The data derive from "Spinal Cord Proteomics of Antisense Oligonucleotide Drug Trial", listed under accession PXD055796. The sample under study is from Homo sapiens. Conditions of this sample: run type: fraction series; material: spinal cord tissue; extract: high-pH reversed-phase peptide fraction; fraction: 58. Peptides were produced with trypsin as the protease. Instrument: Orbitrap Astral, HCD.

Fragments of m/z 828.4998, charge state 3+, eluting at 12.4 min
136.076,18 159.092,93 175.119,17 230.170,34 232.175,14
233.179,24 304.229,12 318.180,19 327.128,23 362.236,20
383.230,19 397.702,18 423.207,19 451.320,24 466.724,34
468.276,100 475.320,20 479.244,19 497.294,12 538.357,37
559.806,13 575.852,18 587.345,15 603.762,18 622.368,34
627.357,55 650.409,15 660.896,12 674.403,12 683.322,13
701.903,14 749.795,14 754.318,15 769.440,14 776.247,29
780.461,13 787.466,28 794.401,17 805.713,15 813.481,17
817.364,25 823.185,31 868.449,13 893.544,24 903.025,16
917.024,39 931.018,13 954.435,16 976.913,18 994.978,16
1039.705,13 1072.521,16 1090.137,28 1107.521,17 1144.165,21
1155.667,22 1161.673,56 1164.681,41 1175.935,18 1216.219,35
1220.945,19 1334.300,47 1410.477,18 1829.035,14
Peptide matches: {"[+304.2071]-GLFSAITRPTAVNSLISK[+304.2071]": "90%"}
Molecular formula: C100[13C]14H193N25[15N]4O31; Theoretical neutral mass: 2482.4768 Da; Precursor error: +0.3 ppm; Share of listed intensity explained: 15%; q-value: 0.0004; Protein: E3 UFM1-protein ligase 1 (UFL1, O94874); Position in protein: 192-209; Precursor neutral mass: 2482.478 Da; Order not fixed by the main ion series: F3-A5, T7-R8, P9-L15
Peak identities: b15(2+) 917.024, y2 538.357, y12-NH3(2+) 787.466, y1 451.320, b6 893.544, b1 362.236, b2 475.320, b8(2+) 575.852, b11-NH3(2+) 701.903, b5 780.461